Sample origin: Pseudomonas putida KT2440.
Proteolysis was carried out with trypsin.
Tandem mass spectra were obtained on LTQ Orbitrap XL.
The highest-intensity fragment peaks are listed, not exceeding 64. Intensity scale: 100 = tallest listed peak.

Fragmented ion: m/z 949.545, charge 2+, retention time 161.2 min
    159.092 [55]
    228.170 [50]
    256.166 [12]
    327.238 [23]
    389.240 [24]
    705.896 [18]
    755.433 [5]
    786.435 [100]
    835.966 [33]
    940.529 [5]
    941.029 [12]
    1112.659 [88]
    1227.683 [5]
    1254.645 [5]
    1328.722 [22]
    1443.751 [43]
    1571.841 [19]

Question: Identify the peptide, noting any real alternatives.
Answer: VKVKDTDPTILEAVLEK (prob. 99%)

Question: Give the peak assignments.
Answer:
ion	m/z
b2	228.170
b3	327.238
y3	389.240
b13^2	705.896
b14^2	755.433
b7	786.435
y15^2	835.966
parent-H2O^2	940.529
parent-NH3^2	941.029
y10	1112.659
y11	1227.683
y12	1328.722
y13	1443.751
y14	1571.841

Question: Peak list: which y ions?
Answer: y3, y10, y11, y12, y13, y14 and y15.

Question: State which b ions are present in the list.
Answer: b2, b3, b7, b13 and b14.

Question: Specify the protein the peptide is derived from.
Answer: UDP-N-acetylglucosamine 1-carboxyvinyltransferase (murA, Q88P88), residues 252 to 268.